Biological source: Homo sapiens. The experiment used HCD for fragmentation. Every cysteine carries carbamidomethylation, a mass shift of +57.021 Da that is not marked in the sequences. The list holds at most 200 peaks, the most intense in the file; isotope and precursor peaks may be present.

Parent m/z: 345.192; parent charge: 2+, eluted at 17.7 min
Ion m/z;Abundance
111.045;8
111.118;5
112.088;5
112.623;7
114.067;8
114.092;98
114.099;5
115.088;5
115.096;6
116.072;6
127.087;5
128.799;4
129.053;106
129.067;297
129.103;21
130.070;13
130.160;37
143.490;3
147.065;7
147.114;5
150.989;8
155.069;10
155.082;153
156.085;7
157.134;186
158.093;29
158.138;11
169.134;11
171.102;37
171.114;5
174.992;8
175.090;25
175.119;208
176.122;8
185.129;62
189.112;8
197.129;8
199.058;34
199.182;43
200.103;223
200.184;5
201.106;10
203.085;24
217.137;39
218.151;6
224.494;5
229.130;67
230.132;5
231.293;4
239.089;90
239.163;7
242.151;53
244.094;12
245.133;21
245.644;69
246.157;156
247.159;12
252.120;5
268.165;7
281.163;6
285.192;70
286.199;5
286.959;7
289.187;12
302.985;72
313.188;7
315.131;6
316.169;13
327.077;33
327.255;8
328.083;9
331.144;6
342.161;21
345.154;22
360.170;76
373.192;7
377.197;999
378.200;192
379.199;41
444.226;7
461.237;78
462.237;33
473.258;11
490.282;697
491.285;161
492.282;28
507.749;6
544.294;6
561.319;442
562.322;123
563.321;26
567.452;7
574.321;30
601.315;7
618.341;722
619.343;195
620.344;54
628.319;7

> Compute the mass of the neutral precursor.
Applying (m/z − 1.00728) × 2 yields 688.369 Da.

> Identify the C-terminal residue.
R (arginine).

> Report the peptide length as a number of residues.
7 residues.

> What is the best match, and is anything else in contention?
AGAIMAR
Certainty: 0.99
Lower-ranked matches: none

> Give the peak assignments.
- y3, 377.197
- y6, 618.341
- y4, 490.282
- y5, 561.319
- b2, 129.067
- b3, 200.103
- y1, 175.119
- y6 isotope, 619.343
- y3 isotope, 378.200
- internal AI-CO, 157.134
- y4 isotope, 491.285
- y2, 246.157
- y5 isotope, 562.322
- y3-NH3, 360.170
- a4, 285.192
- y4(2+), 245.644
- y2-NH3, 229.130
- internal AI, 185.129
- y6 2nd isotope, 620.344
- internal GAI, 242.151
- internal IM-CO, 217.137
- y1-NH3, 158.093
- y5 2nd isotope, 563.321
- internal MA-CO, 175.090
- internal MA, 203.085
- internal IM, 245.133
- b2 isotope, 130.070
- internal AIM, 316.169
- y2 isotope, 247.159
- internal AI-CO isotope, 158.138
- y4-NH3, 473.258
- b3 isotope, 201.106
- y1 isotope, 176.122
- y6-NH3, 601.315
- b4, 313.188
- b5, 444.226
- internal GAIM, 373.192
- y5(2+), 281.163
- y5-NH3, 544.294
- y2-NH3 isotope, 230.132
- a4 isotope, 286.199
- imm R-NH3, 112.088

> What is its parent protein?
3-ketoacyl-CoA thiolase, peroxisomal (ACAA1, P09110), residues 96 to 102.

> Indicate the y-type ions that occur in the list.
y1, y2, y3, y4, y5 and y6.

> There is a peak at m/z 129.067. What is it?
Ion: b2. m/z: 129.067. Corresponds to the first 2 residues (AG), charge 1+.

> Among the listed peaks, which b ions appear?
b2, b3, b4 and b5.